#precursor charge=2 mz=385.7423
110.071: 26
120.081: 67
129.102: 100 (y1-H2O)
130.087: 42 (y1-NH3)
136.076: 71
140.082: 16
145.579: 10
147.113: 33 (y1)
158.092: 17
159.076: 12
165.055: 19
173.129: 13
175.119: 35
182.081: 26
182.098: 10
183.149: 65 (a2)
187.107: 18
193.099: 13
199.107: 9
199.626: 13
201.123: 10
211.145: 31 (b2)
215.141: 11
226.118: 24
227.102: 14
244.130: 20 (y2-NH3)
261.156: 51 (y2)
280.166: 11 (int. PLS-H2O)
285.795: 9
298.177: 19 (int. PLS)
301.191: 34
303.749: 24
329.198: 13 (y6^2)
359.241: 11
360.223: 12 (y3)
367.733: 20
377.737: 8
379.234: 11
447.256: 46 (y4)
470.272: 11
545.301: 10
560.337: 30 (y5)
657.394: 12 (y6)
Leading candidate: LPLSVNK, 0.99
Elemental formula: C35H63N9O10 | Monoisotopic mass: 769.4698 Da | Precursor error: +0.3 ppm | Share of listed intensity explained: 46% | Backbone bonds with an ion: 6 of 6 | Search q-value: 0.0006 | Order not fixed by the main ion series: none

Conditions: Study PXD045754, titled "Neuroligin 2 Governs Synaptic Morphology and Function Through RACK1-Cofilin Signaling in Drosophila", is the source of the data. The sample material stems from Drosophila melanogaster. The study asks how Drosophila Neuroligin 2 (DNlg2) controls F-actin assembly at the neuromuscular junction. Mass spectrometry was used to find DNlg2-interacting proteins. One experiment used GFP-Trap pull-down of EGFP-tagged DNlg2 against a GFP-only control. The other used GST pull-downs of the extracellular and intracellular DNlg2 fragments incubated with adult fly head lysate. Recorded for this sample: extract: affinity pull-down. Proteins were subjected to digestion with trypsin. Recorded with HCD fragmentation (instrument: Q Exactive).